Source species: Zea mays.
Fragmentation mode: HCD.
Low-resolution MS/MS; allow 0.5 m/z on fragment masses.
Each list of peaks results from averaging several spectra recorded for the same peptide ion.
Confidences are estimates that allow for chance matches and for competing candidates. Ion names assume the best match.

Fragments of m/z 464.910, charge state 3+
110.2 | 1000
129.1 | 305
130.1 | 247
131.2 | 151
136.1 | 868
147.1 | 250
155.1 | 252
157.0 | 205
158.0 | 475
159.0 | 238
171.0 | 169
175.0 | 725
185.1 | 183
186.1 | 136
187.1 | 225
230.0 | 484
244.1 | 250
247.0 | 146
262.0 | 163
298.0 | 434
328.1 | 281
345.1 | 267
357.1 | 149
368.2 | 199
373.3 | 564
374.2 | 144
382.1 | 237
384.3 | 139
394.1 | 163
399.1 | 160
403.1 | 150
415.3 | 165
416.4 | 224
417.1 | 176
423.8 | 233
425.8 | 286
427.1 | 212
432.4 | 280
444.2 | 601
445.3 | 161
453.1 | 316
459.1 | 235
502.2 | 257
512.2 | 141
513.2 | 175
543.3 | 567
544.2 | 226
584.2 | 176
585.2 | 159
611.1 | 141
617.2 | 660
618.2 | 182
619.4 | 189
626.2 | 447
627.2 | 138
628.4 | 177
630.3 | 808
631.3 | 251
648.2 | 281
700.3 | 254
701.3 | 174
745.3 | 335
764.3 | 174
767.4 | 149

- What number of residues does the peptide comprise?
  12 amino acid residues.

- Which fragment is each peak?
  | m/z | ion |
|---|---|
| 175.0 | y1 +R |
| 345.1 | y3 +GL |
| 444.2 | y4 +V |
| 543.3 | y5 +V |
| 630.3 | y6 +S |
| 767.4 | y7 +H |
| 384.3 | y7++ |
| 628.4 | y11++ |
| 298.0 | b2 +HC[Carbamidomethyl] |
| 399.1 | b3 +T |
| 512.2 | b4 +I |
| 626.2 | b5 +N |
| 382.1 | b6++ +H |
| 425.8 | b7++ +S |
| 157.0 | y1-H2O |
| 328.1 | y3-NH3 |
| 373.3 | b6-H2O++ |
| 459.1 | p-H2O+++ |
| 445.3 | y4 13C |
| 544.2 | y5 13C |
| 627.2 | b5 13C |
| 631.3 | y6 13C |

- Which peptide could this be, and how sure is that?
  HC[Carbamidomethyl]TINHSVVGLR
Certainty: 0.99

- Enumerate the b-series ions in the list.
  b2, b3, b4, b5, b6 and b7.

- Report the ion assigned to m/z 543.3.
  You are looking at y5 at m/z 543.3, which corresponds to the last 5 residues (VVGLR), charge 1+.